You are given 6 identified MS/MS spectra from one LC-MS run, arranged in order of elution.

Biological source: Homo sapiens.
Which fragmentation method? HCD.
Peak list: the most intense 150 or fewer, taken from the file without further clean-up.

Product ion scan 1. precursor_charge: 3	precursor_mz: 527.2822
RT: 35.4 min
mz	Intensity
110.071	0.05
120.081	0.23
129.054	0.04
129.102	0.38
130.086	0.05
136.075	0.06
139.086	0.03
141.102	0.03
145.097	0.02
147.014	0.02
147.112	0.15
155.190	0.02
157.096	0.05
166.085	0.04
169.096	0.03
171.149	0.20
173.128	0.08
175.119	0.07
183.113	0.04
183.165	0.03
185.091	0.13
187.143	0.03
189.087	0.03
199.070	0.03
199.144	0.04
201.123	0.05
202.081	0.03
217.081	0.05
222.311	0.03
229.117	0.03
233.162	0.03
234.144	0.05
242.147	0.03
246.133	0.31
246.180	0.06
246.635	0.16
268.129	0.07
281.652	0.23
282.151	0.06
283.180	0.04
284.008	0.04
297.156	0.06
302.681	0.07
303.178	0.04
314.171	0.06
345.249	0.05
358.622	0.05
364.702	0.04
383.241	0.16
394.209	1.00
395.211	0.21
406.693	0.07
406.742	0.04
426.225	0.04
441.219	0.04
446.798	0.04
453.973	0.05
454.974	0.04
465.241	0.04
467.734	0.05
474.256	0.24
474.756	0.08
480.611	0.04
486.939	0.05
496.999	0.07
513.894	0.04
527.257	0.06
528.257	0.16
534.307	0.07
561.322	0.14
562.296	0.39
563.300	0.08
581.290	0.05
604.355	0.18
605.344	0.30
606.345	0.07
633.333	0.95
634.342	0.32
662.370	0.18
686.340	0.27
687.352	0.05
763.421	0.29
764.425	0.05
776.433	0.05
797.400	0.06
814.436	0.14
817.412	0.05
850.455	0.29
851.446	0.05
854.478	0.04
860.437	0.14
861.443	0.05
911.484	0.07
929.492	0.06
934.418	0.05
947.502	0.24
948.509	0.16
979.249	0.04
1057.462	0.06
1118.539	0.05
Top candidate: PPAQPAAPSTTSEVVK
Posterior probability: 99%
Peak assignments: 129.102 = y1-H2O; 130.086 = y1-NH3; 141.102 = int. PA-CO; 147.112 = y1; 157.096 = int. PS-CO; 169.096 = int. PA; 171.149 = int. VV-CO; 173.128 = y3++; 185.091 = int. PS; 189.087 = int. ST; 199.070 = int. SE-H2O; 199.144 = int. VV; 201.123 = int. EV-CO; 217.081 = int. SE; 229.117 = int. EV; 246.180 = y2; 297.156 = int. PAQ; 345.249 = y3; 394.209 = b4; 395.211 = b4 M+1; 465.241 = int. PAQPA; 474.256 = y9++; 474.756 = y9++ M+1; 561.322 = y5; 562.296 = b6; 563.300 = b6 M+1; 633.333 = b7; 634.342 = b7 M+1; 662.370 = y6; 763.421 = y7; 764.425 = y7 M+1; 817.412 = b9; 850.455 = y8; 929.492 = y9-H2O; 947.502 = y9; 948.509 = y9 M+1

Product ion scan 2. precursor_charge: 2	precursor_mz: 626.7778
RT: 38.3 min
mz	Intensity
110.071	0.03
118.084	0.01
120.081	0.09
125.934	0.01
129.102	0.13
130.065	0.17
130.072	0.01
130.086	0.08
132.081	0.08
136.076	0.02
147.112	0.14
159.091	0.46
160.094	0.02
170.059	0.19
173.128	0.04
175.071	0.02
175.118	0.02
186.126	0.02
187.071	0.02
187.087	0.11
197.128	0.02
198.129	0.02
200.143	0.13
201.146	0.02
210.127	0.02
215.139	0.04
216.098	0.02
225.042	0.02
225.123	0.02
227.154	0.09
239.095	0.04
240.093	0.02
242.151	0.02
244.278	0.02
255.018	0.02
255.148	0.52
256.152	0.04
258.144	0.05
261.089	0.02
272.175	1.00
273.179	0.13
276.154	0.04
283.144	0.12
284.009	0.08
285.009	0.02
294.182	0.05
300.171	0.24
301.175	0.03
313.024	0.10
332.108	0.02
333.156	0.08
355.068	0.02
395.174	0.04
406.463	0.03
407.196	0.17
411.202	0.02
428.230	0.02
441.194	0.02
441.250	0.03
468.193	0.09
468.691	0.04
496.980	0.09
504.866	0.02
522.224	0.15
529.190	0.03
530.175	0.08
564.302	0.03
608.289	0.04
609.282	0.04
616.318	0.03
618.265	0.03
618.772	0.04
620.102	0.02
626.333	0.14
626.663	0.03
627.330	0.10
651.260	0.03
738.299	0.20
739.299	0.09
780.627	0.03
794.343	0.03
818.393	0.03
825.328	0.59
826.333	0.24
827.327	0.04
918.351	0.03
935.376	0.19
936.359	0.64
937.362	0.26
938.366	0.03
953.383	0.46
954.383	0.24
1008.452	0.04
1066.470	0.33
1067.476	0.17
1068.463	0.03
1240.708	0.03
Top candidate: WLQSSEDMEK
Posterior probability: 99%
Peak assignments: 129.102 = y1-H2O; 130.086 = y1-NH3; 147.112 = y1; 159.091 = Imm-W; 160.094 = Imm-W M+1; 175.071 = int. SS; 216.098 = int. QS; 242.151 = int. LQ; 258.144 = y2-H2O; 261.089 = int. ME; 272.175 = a2; 273.179 = a2 M+1; 276.154 = y2; 300.171 = b2; 301.175 = b2 M+1; 332.108 = int. SED; 407.196 = y3; 411.202 = b3-NH3; 428.230 = b3; 468.193 = y8-H2O++; 468.691 = y8-H2O++ M+1; 522.224 = y4; 618.265 = precursor-NH3++; 618.772 = precursor-NH3++ M+1; 651.260 = y5; 738.299 = y6; 739.299 = y6 M+1; 825.328 = y7; 826.333 = y7 M+1; 935.376 = y8-H2O; 936.359 = y8-NH3; 937.362 = y8-NH3 M+1; 938.366 = y8-NH3 M+2; 953.383 = y8; 954.383 = y8 M+1; 1066.470 = y9; 1067.476 = y9 M+1

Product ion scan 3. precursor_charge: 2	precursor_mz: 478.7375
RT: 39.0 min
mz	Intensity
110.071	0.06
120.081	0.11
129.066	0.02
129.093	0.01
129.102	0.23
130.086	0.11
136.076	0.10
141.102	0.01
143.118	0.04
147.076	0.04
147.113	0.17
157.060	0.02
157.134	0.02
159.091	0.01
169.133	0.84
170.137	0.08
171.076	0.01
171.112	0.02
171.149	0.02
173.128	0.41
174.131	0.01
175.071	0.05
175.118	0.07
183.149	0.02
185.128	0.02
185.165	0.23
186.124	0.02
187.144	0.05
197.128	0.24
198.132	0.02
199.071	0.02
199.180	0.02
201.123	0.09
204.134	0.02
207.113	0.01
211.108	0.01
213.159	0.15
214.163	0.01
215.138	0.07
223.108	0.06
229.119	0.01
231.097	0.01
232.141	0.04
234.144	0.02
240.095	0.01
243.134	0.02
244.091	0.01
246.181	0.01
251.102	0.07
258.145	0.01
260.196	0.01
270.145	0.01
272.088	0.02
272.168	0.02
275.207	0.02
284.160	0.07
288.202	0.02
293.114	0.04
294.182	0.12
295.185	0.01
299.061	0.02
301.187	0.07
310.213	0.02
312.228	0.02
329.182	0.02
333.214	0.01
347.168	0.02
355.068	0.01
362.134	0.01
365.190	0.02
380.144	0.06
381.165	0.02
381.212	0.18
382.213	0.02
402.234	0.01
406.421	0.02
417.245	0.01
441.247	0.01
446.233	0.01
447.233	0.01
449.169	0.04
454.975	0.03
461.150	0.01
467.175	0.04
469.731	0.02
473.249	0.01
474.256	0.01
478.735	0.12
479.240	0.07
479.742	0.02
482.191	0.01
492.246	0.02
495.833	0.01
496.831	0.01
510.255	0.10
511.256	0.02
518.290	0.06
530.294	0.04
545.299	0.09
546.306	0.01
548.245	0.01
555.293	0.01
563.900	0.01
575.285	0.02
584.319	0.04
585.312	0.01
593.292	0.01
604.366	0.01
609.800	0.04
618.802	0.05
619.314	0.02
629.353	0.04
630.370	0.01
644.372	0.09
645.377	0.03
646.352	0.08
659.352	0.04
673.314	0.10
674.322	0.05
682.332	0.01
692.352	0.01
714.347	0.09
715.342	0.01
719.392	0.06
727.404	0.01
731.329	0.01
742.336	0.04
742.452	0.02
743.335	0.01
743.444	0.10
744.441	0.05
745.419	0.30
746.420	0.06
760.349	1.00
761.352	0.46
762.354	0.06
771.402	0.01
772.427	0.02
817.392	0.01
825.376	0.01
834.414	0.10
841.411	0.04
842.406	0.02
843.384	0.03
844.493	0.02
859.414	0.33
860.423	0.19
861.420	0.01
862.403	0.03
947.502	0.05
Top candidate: PVSYESFK
Posterior probability: 99%
Peak assignments: 120.081 = Imm-F; 129.102 = y1-H2O; 130.086 = y1-NH3; 136.076 = Imm-Y; 147.113 = y1; 169.133 = a2; 170.137 = a2 M+1; 197.128 = b2; 198.132 = b2 M+1; 223.108 = int. SY-CO; 251.102 = int. SY; 284.160 = b3; 293.114 = int. YE; 294.182 = y2; 295.185 = y2 M+1; 362.134 = int. SYE-H2O; 380.144 = int. SYE; 381.212 = y3; 382.213 = y3 M+1; 467.175 = int. SYES; 469.731 = precursor-H2O++; 478.735 = precursor++; 479.240 = precursor++ M+1; 479.742 = precursor++ M+2; 492.246 = y4-H2O; 510.255 = y4; 511.256 = y4 M+1; 673.314 = y5; 674.322 = y5 M+1; 742.336 = y6-H2O; 743.335 = y6-H2O M+1; 760.349 = y6; 761.352 = y6 M+1; 762.354 = y6 M+2; 841.411 = y7-H2O; 859.414 = y7; 860.423 = y7 M+1; 861.420 = y7 M+2

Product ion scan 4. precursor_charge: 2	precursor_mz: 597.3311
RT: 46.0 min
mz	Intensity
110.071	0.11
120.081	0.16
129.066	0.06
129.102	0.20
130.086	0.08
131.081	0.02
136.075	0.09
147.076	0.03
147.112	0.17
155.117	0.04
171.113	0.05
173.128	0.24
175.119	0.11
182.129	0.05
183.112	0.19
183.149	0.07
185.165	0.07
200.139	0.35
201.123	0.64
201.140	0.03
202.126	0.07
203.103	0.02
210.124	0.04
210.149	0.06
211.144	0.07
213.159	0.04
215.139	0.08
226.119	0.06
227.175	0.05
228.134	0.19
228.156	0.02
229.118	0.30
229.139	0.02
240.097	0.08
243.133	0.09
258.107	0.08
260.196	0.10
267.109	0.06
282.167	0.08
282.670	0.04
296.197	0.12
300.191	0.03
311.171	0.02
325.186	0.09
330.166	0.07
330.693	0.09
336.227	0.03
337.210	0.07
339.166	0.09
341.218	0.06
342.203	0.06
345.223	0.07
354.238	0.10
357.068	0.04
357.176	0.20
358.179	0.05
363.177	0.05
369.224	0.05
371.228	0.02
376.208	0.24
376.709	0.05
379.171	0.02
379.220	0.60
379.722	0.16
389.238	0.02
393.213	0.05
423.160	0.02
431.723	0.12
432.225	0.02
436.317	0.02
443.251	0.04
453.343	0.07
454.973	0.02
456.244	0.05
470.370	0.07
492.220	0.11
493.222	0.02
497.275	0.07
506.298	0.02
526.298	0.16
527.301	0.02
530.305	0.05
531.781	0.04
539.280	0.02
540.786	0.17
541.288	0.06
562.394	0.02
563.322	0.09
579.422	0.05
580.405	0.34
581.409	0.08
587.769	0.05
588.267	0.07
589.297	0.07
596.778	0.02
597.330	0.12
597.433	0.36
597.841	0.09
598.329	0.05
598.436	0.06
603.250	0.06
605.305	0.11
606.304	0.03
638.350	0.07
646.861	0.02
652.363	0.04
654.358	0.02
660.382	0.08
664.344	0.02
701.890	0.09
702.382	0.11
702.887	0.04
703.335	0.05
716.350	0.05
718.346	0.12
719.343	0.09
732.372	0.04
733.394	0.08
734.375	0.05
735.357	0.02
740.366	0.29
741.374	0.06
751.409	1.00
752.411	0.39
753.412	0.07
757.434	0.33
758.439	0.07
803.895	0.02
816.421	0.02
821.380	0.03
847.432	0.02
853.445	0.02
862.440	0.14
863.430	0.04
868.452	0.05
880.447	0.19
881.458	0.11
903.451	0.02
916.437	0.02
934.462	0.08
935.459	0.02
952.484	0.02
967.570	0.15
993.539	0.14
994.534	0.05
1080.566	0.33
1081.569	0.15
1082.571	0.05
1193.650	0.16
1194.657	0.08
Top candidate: LSLEPQHELK
Posterior probability: 99%
Peak assignments: 110.071 = Imm-H; 129.102 = y1-H2O; 130.086 = y1-NH3; 147.112 = y1; 173.128 = a2; 183.112 = b2-H2O; 201.123 = b2; 202.126 = b2 M+1; 260.196 = y2; 296.197 = b3-H2O; 330.166 = int. SLE; 363.177 = int. PQH; 371.228 = y3-H2O; 376.208 = y6++; 376.709 = y6++ M+1; 389.238 = y3; 431.723 = y7-H2O++; 432.225 = y7-H2O++ M+1; 443.251 = b4; 492.220 = int. EPQH; 493.222 = int. EPQH M+1; 497.275 = y8++; 526.298 = y4; 527.301 = y4 M+1; 531.781 = y9-H2O++; 540.786 = y9++; 541.288 = y9++ M+1; 597.330 = precursor++; 605.305 = int. PQHEL; 606.304 = int. PQHEL M+1; 654.358 = y5; 733.394 = y6-H2O; 734.375 = y6-NH3; 751.409 = y6; 752.411 = y6 M+1; 753.412 = y6 M+2; 862.440 = y7-H2O; 863.430 = y7-NH3; 880.447 = y7; 881.458 = y7 M+1; 934.462 = b8; 935.459 = b8 M+1; 993.539 = y8; 994.534 = y8 M+1; 1080.566 = y9; 1081.569 = y9 M+1; 1082.571 = y9 M+2; 1193.650 = precursor; 1194.657 = precursor M+1

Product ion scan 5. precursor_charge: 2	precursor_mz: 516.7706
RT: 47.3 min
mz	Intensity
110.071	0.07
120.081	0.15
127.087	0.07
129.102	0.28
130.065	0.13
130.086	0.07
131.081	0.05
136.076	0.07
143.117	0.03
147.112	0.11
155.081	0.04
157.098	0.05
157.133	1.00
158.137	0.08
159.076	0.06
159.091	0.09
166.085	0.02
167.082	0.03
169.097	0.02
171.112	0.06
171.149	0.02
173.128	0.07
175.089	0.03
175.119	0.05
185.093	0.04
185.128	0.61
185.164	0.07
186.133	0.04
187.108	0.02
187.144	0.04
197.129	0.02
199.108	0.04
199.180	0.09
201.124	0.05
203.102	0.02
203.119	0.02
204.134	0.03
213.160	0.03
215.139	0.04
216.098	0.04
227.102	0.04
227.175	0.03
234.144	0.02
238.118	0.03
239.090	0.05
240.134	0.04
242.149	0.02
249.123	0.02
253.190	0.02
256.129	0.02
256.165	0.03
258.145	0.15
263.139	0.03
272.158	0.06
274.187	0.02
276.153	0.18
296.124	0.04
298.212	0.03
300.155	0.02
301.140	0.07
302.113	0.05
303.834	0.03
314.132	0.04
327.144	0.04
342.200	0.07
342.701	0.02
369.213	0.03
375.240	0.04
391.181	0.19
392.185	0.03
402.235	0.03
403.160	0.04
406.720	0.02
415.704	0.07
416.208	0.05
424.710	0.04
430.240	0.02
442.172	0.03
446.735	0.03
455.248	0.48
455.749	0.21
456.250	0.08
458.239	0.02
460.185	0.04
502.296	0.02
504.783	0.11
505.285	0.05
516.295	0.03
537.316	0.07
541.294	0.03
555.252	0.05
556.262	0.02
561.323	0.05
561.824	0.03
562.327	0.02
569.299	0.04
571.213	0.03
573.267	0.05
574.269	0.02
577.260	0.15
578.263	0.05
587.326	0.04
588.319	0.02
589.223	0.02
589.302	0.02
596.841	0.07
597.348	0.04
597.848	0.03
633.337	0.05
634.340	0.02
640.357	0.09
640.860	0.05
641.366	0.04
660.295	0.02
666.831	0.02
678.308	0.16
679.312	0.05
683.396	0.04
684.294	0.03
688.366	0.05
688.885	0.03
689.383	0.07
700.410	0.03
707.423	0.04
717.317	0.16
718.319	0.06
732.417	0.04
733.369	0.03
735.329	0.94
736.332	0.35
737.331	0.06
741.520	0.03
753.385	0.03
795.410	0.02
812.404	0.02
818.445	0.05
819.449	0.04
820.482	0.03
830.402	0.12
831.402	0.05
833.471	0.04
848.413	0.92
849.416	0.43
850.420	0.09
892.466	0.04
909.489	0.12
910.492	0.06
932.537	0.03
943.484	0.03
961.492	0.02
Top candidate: ALLGTWDEK
Posterior probability: 99%
Peak assignments: 129.102 = y1-H2O; 130.086 = y1-NH3; 131.081 = int. GT-CO; 143.117 = int. LG-CO; 147.112 = y1; 157.133 = a2; 158.137 = a2 M+1; 159.076 = int. GT; 159.091 = Imm-W; 171.112 = int. LG; 185.128 = b2; 186.133 = b2 M+1; 199.180 = int. LL-CO; 227.175 = int. LL; 258.145 = y2-H2O; 272.158 = int. LGT; 276.153 = y2; 298.212 = b3; 302.113 = int. WD; 391.181 = y3; 392.185 = y3 M+1; 403.160 = int. TWD; 415.704 = y7-H2O++; 416.208 = y7-H2O++ M+1; 424.710 = y7++; 458.239 = int. LGTW; 460.185 = int. GTWD; 577.260 = y4; 578.263 = y4 M+1; 660.295 = y5-H2O; 678.308 = y5; 679.312 = y5 M+1; 717.317 = y6-H2O; 718.319 = y6-H2O M+1; 735.329 = y6; 736.332 = y6 M+1; 737.331 = y6 M+2; 830.402 = y7-H2O; 831.402 = y7-H2O M+1; 848.413 = y7; 849.416 = y7 M+1; 850.420 = y7 M+2; 943.484 = y8-H2O; 961.492 = y8

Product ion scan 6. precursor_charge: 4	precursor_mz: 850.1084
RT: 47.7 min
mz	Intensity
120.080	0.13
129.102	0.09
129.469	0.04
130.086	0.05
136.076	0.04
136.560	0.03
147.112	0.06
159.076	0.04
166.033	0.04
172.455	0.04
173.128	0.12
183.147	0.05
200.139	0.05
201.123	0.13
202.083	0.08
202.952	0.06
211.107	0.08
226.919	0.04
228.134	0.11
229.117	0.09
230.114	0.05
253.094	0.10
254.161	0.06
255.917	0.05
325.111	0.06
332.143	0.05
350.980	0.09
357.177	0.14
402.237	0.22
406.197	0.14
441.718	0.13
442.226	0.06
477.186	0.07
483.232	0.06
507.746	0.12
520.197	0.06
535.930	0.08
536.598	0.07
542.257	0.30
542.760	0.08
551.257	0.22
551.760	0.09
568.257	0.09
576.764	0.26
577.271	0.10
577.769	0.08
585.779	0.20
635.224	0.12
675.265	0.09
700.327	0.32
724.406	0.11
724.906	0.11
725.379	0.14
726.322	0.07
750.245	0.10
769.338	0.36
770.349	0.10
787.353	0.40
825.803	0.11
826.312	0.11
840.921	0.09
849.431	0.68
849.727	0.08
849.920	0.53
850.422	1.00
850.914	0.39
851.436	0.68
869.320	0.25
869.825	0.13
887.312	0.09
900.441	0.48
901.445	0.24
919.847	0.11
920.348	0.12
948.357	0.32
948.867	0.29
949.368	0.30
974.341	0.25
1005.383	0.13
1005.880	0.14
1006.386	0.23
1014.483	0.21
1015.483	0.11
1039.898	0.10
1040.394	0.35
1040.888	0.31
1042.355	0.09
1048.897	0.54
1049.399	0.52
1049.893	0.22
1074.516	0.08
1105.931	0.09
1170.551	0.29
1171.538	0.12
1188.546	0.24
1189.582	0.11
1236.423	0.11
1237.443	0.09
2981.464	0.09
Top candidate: RPDTTESLNSSLSNGTSDADLFDSHDDRDDD
Posterior probability: 99%
Peak assignments: 120.080 = Imm-F; 159.076 = int. GT; 173.128 = int. SL-CO; 200.139 = int. LN-CO; 201.123 = int. SL; 202.083 = int. NS; 228.134 = int. LN; 229.117 = int. DL; 253.094 = int. HD; 254.161 = b2; 332.143 = int. TTE; 441.718 = b8-H2O++; 507.746 = b9++; 520.197 = y4; 542.257 = b10-H2O++; 542.760 = b10-H2O++ M+1; 551.257 = b10++; 551.760 = b10++ M+1; 585.779 = b11-H2O++; 635.224 = y5; 675.265 = y11++; 700.327 = b6; 750.245 = y6; 769.338 = b7-H2O; 787.353 = b7; 825.803 = y14++; 826.312 = y14++ M+1; 869.320 = y15++; 869.825 = y15++ M+1; 887.312 = y7; 900.441 = b8; 901.445 = b8 M+1; 919.847 = y16++; 920.348 = y16++ M+1; 948.357 = y17++; 948.867 = y17++ M+1; 949.368 = y17++ M+2; 974.341 = y8; 1005.383 = y18++; 1005.880 = y18++ M+1; 1006.386 = y18++ M+2; 1014.483 = b9; 1015.483 = b9 M+1; 1039.898 = y19-H2O++; 1040.394 = y19-NH3++; 1040.888 = y19-NH3++ M+1; 1048.897 = y19++; 1049.399 = y19++ M+1; 1049.893 = y19++ M+2; 1170.551 = b11-H2O; 1171.538 = b11-NH3; 1188.546 = b11; 1236.423 = y10